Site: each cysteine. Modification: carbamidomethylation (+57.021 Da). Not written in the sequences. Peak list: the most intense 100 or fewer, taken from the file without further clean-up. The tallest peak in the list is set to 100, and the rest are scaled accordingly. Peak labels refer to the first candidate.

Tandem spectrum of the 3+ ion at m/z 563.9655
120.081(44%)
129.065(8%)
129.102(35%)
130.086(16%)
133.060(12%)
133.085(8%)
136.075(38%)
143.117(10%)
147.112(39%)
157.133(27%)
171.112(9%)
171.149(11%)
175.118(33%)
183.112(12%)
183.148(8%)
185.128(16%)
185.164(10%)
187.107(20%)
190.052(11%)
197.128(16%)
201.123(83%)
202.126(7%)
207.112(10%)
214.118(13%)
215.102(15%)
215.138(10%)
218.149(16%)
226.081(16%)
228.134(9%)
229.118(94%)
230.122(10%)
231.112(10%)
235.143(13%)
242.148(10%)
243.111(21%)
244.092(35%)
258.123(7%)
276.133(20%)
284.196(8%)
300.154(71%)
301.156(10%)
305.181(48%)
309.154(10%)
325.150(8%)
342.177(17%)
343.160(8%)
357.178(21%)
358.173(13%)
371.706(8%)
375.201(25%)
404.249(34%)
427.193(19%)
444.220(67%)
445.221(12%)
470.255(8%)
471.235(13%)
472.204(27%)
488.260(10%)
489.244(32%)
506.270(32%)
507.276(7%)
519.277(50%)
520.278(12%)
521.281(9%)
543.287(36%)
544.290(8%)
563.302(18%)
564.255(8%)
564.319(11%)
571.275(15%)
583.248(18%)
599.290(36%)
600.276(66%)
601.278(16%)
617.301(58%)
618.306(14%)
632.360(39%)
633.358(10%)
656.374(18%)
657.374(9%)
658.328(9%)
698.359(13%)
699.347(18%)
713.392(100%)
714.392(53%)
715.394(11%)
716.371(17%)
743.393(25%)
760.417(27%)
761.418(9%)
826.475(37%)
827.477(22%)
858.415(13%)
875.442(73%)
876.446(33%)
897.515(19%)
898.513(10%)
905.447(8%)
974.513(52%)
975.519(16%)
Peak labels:
120.081 Imm-F
129.102 y1-H2O
130.086 y1-NH3
147.112 y1
187.107 int VS
201.123 y2-NH3
202.126 y2-NH3+i
214.118 int VN
215.102 int VD
218.149 y2
228.134 int QV
229.118 int LD
230.122 int LD+i
242.148 int QL
244.092 int DQ
258.123 b2-H2O
276.133 b2
305.181 y3
342.177 int VNQ
343.160 int VDQ
357.178 int DQL
358.173 b3-NH3
371.706 y7-H2O^2
375.201 b3
404.249 y4
471.235 b4-H2O
472.204 int DQLD
489.244 b4
519.277 y5
520.278 y5+i
521.281 y14^3
599.290 b5-H2O
600.276 b5-NH3
601.278 b5-NH3+i
617.301 b5
618.306 b5+i
632.360 y6
633.358 y6+i
698.359 b6-H2O
699.347 b6-NH3
716.371 b6
743.393 y7-NH3
760.417 y7
761.418 y7+i
858.415 y8-NH3
875.442 y8
876.446 y8+i
974.513 y9
975.519 y9+i
Assignment: QFVNQVVDQLDVSAK
Reliability: 99%
Modifications: none | Calculated mass: 1688.8733 Da | Cleavages seen: 14 of 14 | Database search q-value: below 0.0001 | Protein: Matrilin-4 isoform X1 (matn4, A0AC58JRA4) | Protein's organism: Danio rerio | Measured neutral mass: 1688.875 Da | Order not fixed by the main ion series: none

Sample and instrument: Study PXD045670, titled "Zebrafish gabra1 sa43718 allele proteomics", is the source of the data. Sampled organism(s): Danio rerio. Sample details: material: whole brain homogenate. Peptides were generated by digestion with trypsin. MS instrument: Q Exactive.